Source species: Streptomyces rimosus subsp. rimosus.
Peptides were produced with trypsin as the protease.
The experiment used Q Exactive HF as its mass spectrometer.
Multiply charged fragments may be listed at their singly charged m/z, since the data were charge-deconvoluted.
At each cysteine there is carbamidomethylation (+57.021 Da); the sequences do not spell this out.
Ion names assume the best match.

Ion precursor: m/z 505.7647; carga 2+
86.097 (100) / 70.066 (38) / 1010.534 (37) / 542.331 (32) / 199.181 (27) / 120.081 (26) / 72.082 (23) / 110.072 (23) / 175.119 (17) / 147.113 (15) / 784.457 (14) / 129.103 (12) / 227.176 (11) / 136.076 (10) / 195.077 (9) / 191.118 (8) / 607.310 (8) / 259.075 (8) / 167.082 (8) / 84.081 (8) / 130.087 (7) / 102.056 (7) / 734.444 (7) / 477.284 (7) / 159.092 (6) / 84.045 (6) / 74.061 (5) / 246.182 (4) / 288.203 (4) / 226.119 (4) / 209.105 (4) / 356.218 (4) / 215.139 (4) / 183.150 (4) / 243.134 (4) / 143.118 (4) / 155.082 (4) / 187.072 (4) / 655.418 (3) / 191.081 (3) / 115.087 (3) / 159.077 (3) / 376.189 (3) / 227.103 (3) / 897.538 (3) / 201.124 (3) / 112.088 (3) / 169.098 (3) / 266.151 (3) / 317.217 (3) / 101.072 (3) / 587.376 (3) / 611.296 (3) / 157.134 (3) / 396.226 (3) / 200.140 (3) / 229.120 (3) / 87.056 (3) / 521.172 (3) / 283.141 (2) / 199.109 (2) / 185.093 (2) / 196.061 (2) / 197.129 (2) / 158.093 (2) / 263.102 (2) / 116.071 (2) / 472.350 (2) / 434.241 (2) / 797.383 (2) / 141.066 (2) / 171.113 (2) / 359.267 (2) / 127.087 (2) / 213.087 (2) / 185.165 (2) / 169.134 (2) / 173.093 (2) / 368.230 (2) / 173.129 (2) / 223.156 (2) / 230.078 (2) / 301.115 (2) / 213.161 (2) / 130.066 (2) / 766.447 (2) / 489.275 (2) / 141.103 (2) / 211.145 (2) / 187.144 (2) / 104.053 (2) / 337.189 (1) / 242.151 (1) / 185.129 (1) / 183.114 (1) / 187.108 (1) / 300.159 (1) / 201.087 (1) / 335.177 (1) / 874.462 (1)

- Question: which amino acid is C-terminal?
  Lysine, K.

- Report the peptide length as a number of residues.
  Residues: 8.

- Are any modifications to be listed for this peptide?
  Yes, record oxidation on M2.

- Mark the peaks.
    72.08 V immonium
  84.05 E-H2O immonium
  84.08 K-NH3 immonium
  86.10 L/I immonium
  102.06 a(1)
  104.05 M immonium
  120.08 F immonium
  129.10 y(1)-H2O
  130.09 y(1)-NH3
  147.11 y(1)
  213.09 b(2)-CH4SO
  246.18 y(2)
  259.08 b(2)-H2O
  359.27 y(3)
  376.19 int. FDL
  472.35 y(4)
  489.28 int. FDLL
  521.17 b(4)-H2O
  587.38 y(5)
  734.44 y(6)

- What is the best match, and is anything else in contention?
  EM[Oxidation]FDLLVK (99%)

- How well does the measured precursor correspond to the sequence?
  With a calculated m/z of 505.7650, the error comes to -0.6 ppm.

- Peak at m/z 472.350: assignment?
  m/z 472.350 corresponds to y(4), i.e. the last 4 residues (LLVK), charge 1+.